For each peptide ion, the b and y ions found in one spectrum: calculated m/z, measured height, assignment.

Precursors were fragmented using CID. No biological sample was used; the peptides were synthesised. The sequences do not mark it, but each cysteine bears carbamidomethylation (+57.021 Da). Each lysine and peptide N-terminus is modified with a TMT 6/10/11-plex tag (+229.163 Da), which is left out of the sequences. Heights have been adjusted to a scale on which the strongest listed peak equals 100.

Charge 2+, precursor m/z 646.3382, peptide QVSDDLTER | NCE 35
304.1616/2 = y2
358.2288/32 = b1
405.2092/2 = y3
457.2972/16 = b2
518.2933/93 = y4
544.3292/7 = b3
633.3203/25 = y5
659.3562/63 = b4
748.3472/3 = y6
774.3831/100 = b5
835.3792/16 = y7
887.4672/17 = b6
934.4476/23 = y8
988.5148/9 = b7
1117.5575/20 = b8

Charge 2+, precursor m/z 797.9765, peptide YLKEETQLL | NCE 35
393.2336/4 = b1
496.8127/3 = b4^2
506.3176/3 = b2
561.3340/21 = b5^2
603.3348/3 = y5
611.8578/15 = b6^2
675.8871/100 = b7^2
863.5755/2 = b3
992.6181/1 = b4
1089.6353/2 = y7
1121.6606/2 = b5
1202.7194/1 = y8

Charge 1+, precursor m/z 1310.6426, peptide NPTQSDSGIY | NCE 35
441.2659/1 = b2
542.3136/6 = b3
670.3721/15 = b4
757.4042/9 = b5
769.3363/2 = y7
872.4312/74 = b6
959.4631/15 = b7
967.4367/18 = y9
1016.4846/42 = b8
1129.5687/100 = b9

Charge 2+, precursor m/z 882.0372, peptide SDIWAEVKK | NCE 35
317.2022/8 = b1
376.2757/30 = y1
432.2292/93 = b2
481.3260/7 = y4^2
516.8445/11 = y5^2
545.3132/44 = b3
609.8842/7 = y6^2
666.4262/100 = y7^2
694.4030/34 = b8^2
723.9397/17 = y8^2
731.3926/37 = b4
733.5336/49 = y2
802.4297/49 = b5
832.6021/67 = y3
931.4723/50 = b6
961.6447/36 = y4
1030.5406/33 = b7
1032.6818/53 = y5
1218.7611/64 = y6
1331.8451/64 = y7
1387.7986/33 = b8
1446.8721/10 = y8

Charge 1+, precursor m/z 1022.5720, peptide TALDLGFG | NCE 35
331.2179/4 = b1
402.2550/9 = b2
515.3391/14 = b3
630.3660/100 = b4
743.4501/36 = b5
800.4716/42 = b6
947.5400/49 = b7

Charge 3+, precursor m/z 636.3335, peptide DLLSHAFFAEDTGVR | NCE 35
331.2088/2 = y3
345.1971/3 = b1
398.2318/59 = b5^2
432.2565/27 = y4
433.7503/100 = b6^2
447.7194/2 = y8^2
458.2812/3 = b2
507.2845/42 = b7^2
521.2536/1 = y9^2
547.2834/9 = y5
571.3653/10 = b3
580.8187/38 = b8^2
616.3373/12 = b9^2
625.3016/4 = y11^2
658.3973/24 = b4
676.3260/15 = y6
680.8586/6 = b10^2
738.3721/35 = b11^2
747.3632/33 = y7
781.9017/1 = y14^2
788.8959/3 = b12^2
795.4562/6 = b5
817.4066/3 = b13^2
866.4933/5 = b6
894.4316/36 = y8
1041.5000/29 = y9
1112.5371/12 = y10

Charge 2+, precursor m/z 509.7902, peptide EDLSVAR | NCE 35
175.1190/17 = y1
246.1561/2 = y2
345.2245/2 = y3
359.2128/10 = b1
432.2565/5 = y4
474.2397/100 = b2
545.3406/100 = y5
587.3238/7 = b3
660.3675/13 = y6
674.3558/20 = b4
773.4243/33 = b5
844.4614/37 = b6

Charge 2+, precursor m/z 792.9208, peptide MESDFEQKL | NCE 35
361.2107/8 = b1
447.2683/1 = y5^2
489.3598/12 = y2
490.2533/23 = b2
504.7818/2 = y6^2
548.2978/3 = y7^2
577.2853/9 = b3
612.8191/4 = y8^2
617.4184/23 = y3
692.3123/100 = b4
727.3735/87 = b8^2
746.4610/14 = y4
839.3807/7 = b5
893.5294/57 = y5
968.4233/23 = b6
1008.5563/9 = y6
1095.5884/27 = y7
1096.4818/19 = b7
1224.6310/17 = y8

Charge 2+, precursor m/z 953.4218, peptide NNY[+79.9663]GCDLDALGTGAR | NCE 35
303.1775/2 = y3
344.2131/6 = b1
404.2252/2 = y4
458.2561/6 = b2
461.2467/11 = y5
574.3307/7 = y6
574.7719/3 = y11^2
603.2826/1 = y12^2
645.3679/100 = y7
701.2857/7 = b3
724.7974/4 = y13^2
758.3072/4 = b4
760.3948/9 = y8
873.4789/82 = y9
918.3378/9 = b5
988.5058/5 = y10
1033.3647/54 = b6
1146.4489/9 = b7
1148.5365/2 = y11
1205.5579/7 = y12
1261.4758/73 = b8
1332.5129/9 = b9
1445.5969/15 = b10
1448.5875/4 = y13
1502.6184/3 = b11
1562.6305/5 = y14
1660.6876/2 = b13
1731.7247/6 = b14

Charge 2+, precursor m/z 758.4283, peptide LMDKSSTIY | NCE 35
343.2543/9 = b1
474.2948/15 = b2
483.2449/1 = y4
517.3094/9 = b5^2
560.8254/16 = b6^2
570.2770/3 = y5
587.3048/1 = y8^2
589.3217/88 = b3
611.3493/100 = b7^2
667.8914/86 = b8^2
927.5349/58 = y6
946.5796/1 = b4
1033.6116/1 = b5
1042.5618/10 = y7
1120.6437/1 = b6
1173.6023/16 = y8
1221.6913/1 = b7

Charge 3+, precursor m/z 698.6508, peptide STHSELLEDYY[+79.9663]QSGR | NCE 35
232.1404/5 = y2
278.1581/5 = b3^2
317.2022/3 = b1
319.1725/8 = y3
321.6741/7 = b4^2
345.6340/7 = y5^2
386.1954/65 = b5^2
418.2499/8 = b2
427.1656/9 = y6^2
442.7374/100 = b6^2
447.2310/13 = y4
484.6791/2 = y7^2
499.2794/59 = b7^2
549.2004/10 = y8^2
555.3088/15 = b3
563.8007/73 = b8^2
605.7424/9 = y9^2
621.3142/96 = b9^2
642.3409/25 = b4
662.2845/33 = y10^2
690.2607/54 = y5
702.8459/4 = b10^2
770.3218/11 = y12^2
771.3834/13 = b5
824.3607/20 = b11^2
838.8513/10 = y13^2
853.3240/33 = y6
884.4675/14 = b6
888.3900/13 = b12^2
889.3751/6 = y14^2
931.9060/9 = b13^2
960.4167/15 = b14^2
968.3510/67 = y7
997.5516/7 = b7
1097.3936/32 = y8
1126.5941/4 = b8
1210.4777/14 = y9
1241.6211/11 = b9
1323.5616/3 = y10

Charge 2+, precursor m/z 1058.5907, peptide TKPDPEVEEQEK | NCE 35
376.2757/4 = y1
505.3183/2 = y2
633.3769/5 = y3
688.4758/12 = b2
762.4195/5 = y4
870.9564/1 = b11^2
891.4621/3 = y5
893.4854/4 = y11^2
900.5555/100 = b4
990.5305/6 = y6
1126.6509/4 = b6
1216.6259/86 = y8
1354.7618/3 = b8
1428.7056/12 = y10
1483.8044/3 = b9
1740.9056/3 = b11